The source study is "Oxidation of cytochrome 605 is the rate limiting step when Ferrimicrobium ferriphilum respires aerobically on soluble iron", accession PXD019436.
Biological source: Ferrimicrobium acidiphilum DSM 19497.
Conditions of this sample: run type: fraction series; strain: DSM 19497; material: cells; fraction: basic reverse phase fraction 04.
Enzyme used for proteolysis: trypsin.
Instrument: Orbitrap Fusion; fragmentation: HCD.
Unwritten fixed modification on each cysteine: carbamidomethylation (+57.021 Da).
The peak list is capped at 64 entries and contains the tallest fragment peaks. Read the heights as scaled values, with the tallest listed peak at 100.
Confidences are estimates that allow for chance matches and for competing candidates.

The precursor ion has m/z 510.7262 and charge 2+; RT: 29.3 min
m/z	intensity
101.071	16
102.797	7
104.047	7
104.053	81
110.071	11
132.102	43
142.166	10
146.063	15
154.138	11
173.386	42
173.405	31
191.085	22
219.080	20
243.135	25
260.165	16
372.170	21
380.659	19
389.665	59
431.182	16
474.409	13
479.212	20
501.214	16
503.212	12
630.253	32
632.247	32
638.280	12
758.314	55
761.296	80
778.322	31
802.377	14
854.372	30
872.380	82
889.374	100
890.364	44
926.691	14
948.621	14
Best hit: MSFHEEQL 98%
Mods: none | Theoretical neutral mass: 1019.4382 Da | Protein: Heme A synthase (ctaA1, A0A0D8FYV8) | Protein's organism: Ferrimicrobium acidiphilum | Observed mass: 1019.438 Da | Order not fixed by the main ion series: M1-S2, F3-H4
Annotated peaks:
101.071	16	immonium Q
102.797	7	?
104.047	7	?
104.053	81	immonium M
110.071	11	immonium H
132.102	43	y1
142.166	10	?
146.063	15	?
154.138	11	?
173.386	42	?
173.405	31	?
191.085	22	a2
219.080	20	b2
243.135	25	y2-NH3
260.165	16	y2
372.170	21	y3-NH3
380.659	19	?
389.665	59	?
431.182	16	?
474.409	13	?
479.212	20	?
501.214	16	y4-NH3
503.212	12	b4
630.253	32	?
632.247	32	b5
638.280	12	y5-NH3
758.314	55	?
761.296	80	b6
778.322	31	?
802.377	14	y6
854.372	30	?
872.380	82	y7-NH3
889.374	100	?
890.364	44	?
926.691	14	?
948.621	14	?